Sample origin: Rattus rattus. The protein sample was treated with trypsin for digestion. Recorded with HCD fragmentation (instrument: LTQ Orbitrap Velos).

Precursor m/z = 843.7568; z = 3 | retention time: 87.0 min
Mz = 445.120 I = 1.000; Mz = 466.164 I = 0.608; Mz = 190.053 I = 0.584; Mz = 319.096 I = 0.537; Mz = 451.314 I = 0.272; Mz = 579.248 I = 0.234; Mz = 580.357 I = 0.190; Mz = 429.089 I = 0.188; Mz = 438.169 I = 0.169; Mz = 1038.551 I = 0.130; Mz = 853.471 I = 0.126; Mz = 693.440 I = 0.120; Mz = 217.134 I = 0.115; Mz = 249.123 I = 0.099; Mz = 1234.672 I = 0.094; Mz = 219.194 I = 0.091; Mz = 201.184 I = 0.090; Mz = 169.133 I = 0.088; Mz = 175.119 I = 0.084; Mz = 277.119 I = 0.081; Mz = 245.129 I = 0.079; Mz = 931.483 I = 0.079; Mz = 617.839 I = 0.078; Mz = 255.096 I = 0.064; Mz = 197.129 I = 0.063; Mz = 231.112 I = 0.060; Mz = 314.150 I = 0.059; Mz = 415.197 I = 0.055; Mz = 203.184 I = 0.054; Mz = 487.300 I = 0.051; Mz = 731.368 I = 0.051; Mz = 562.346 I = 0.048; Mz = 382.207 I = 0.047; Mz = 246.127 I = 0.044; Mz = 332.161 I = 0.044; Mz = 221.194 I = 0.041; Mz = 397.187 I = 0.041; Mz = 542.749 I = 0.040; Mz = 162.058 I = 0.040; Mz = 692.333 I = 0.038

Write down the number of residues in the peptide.
Number of residues: 19.

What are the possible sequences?
[Acetyl]-M[Oxidation]EFLLGNPFSTPVGQC[Carbamidomethyl]LEK[iTRAQ8plex] (confident, 99%)

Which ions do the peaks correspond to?
162.058 a1, 169.133 internal PV-CO, 190.053 b1, 197.129 internal PV, 217.134 internal PF-CO, 245.129 internal PF, 249.123 internal EF-CO, 255.096 b2-CH4SO, 277.119 internal EF, 314.150 internal PFS-H2O, 319.096 b2, 332.161 internal PFS, 382.207 internal LGNP, 438.169 a3, 451.314 y1, 466.164 b3, 562.346 y2-H2O, 579.248 b4, 580.357 y2, 617.839 y8++, 692.333 b5, 693.440 y3, 853.471 y4, 1038.551 y6, 1234.672 y8

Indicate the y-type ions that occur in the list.
y1, y2, y3, y4, y6 and y8.

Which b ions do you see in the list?
b1, b2, b3, b4 and b5.

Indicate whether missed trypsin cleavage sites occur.
Missed sites: 0.